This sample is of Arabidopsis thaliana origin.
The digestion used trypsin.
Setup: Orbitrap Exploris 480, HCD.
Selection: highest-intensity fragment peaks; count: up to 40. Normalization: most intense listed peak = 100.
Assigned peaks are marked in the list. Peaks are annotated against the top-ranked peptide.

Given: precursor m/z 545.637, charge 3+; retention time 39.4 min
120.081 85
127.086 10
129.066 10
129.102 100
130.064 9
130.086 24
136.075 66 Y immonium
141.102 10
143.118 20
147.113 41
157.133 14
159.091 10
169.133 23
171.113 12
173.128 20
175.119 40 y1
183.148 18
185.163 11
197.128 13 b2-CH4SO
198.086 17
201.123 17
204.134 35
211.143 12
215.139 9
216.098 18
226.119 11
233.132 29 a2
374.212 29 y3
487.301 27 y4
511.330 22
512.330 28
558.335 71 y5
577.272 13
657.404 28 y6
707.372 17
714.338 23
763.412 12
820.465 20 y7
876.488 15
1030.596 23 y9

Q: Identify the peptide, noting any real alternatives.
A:
* M[+15.9949]IESKPLYVAIAQR (confidence 99%)

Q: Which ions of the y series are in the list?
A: y1, y3, y4, y5, y6, y7 and y9.

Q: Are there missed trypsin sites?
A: The peptide contains none.

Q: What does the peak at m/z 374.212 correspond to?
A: The peak at m/z 374.212 comes from y3, that is, the last 3 residues (AQR), charge 1+.